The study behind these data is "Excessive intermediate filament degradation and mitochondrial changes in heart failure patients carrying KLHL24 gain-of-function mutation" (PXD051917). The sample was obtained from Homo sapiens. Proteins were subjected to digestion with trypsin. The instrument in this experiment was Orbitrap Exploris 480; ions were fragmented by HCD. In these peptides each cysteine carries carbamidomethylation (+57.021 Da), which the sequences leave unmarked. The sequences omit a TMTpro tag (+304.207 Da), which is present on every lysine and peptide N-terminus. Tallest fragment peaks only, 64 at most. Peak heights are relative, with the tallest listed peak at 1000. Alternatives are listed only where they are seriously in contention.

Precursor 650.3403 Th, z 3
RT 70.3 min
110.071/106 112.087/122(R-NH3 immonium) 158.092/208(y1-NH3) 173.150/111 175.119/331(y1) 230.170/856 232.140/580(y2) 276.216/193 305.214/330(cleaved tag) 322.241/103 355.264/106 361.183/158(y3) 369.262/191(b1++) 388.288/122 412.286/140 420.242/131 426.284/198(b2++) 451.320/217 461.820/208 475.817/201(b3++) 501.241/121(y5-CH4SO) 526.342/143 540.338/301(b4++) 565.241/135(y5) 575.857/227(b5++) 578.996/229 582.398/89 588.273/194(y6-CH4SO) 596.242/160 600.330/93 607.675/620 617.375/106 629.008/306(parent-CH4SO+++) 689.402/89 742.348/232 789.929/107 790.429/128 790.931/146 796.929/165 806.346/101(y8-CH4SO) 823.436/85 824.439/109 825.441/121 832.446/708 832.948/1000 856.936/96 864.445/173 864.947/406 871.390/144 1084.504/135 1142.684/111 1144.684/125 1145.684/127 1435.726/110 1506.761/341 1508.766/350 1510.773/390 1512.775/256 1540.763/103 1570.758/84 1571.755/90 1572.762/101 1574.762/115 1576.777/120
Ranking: {"KNVEAM(+15.99)SGM(+15.99)EGR": "99%"}
Molecular formula: C67[13C]14H139N19[15N]4O27S2; Calculated monoisotopic mass: 1948.0003 Da; Precursor mass error: -0.6 ppm; Matched intensity: 27%; Bond coverage: 9 of 11; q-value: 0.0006; Protein's organism: Homo sapiens